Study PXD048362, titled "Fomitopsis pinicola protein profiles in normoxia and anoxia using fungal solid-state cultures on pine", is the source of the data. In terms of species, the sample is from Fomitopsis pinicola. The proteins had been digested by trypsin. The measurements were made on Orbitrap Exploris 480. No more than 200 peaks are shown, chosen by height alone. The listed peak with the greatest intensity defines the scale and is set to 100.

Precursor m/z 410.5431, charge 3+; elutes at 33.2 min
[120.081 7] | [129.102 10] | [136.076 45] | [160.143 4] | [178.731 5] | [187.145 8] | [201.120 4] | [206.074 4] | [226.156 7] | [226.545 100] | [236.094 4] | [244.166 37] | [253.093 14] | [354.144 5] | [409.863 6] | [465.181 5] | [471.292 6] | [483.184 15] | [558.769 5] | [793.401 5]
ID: DHTEIYNIPK [very high]
Calculated monoisotopic mass: 1228.6088 Da
Intensity explained: 47%
Bonds covered: 5 of 9
Source protein: Fe2OG dioxygenase domain-containing protein (FOMPIDRAFT_1111223, S8FWI8)
Protein positions: 119-128
Neutral mass: 1228.607 Da
Interpreted peaks: y1-H2O = 129.102; imm(Y) = 136.076; y2-H2O = 226.156; y2 = 244.166; b2 = 253.093; b3 = 354.144; y4 = 471.292; b4 = 483.184